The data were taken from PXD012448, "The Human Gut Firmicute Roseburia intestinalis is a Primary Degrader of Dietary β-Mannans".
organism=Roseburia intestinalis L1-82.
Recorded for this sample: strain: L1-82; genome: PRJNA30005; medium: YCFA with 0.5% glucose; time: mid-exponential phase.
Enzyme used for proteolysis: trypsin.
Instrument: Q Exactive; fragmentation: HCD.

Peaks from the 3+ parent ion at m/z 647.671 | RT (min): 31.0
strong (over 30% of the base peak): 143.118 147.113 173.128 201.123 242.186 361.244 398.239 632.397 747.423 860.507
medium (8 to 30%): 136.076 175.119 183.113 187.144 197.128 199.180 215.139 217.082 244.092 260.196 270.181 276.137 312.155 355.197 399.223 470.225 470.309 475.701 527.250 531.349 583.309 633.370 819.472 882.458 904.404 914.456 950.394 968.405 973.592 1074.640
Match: ISEM[Oxidation]KDM[Oxidation]TILDTGLTIK
Conf.: almost certain, 99%
Not ruled out: none close
Formula: C82H145N19O30S2
Calculated mass: 1939.9846 Da
Bonds covered: 11 of 16
Neutral mass: 1939.991 Da
Peak annotations: 147.11 = y1 | 173.13 = a2 | 183.11 = b2-H2O | 187.14 = TI-CO internal | 197.13 = TI-H2O internal | 201.12 = b2 | 215.14 = TI internal | 217.08 = SE internal | 242.19 = y2-H2O | 260.20 = y2 | 276.14 = M[Oxidation]K internal | 312.16 = b3-H2O | 361.24 = y3 | 475.70 = b8-H2O 2+ | 531.35 = y5 | 632.40 = y6 | 747.42 = y7 | 860.51 = y8 | 882.46 = y16-CH4SO 2+ | 904.40 = b8-CH4SO | 914.46 = y16 2+ | 950.39 = b8-H2O | 968.41 = b8 | 973.59 = y9 | 1074.64 = y10